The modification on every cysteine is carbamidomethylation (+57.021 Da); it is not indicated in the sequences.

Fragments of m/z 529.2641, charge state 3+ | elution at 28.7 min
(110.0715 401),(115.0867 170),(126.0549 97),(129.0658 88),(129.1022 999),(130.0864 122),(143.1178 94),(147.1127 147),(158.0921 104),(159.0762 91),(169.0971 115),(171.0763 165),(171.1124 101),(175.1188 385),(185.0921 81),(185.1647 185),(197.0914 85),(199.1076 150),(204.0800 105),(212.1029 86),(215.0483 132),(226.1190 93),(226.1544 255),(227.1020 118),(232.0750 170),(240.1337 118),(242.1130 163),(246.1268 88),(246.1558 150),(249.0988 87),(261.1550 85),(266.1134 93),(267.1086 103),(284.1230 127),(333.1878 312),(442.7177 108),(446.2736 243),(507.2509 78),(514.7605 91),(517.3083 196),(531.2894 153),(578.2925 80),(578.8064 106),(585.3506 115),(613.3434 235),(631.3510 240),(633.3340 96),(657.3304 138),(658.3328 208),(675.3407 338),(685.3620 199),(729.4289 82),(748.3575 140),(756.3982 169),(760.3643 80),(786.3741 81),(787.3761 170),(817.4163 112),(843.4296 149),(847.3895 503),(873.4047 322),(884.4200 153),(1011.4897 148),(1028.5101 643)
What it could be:
1) ACTPKPNGENAISAR | near certain
Mods: only the fixed ones
Theoretical neutral mass: 1584.7678 Da
Precursor mass error: +1.7 ppm
Explained intensity: 29%
Cleavages seen: 10 of 14
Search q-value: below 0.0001
Neutral mass: 1584.770 Da
Fragment assignments: [(158.0921, "y1-NH3"), (175.1188, "y1"), (204.0800, "a2"), (232.0750, "b2"), (246.1558, "y2"), (333.1878, "y3"), (446.2736, "y4"), (514.7605, "y10²⁺"), (517.3083, "y5"), (578.8064, "y11²⁺"), (613.3434, "y6-H2O"), (631.3510, "y6"), (817.4163, "y8"), (1011.4897, "y10-NH3"), (1028.5101, "y10")]

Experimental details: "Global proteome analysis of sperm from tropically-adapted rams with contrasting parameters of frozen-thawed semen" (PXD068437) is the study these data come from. The material is from Ovis aries. Conditions of this sample: strain: hair sheep. Digestion enzyme: trypsin. The measurements were made on Q Exactive Plus.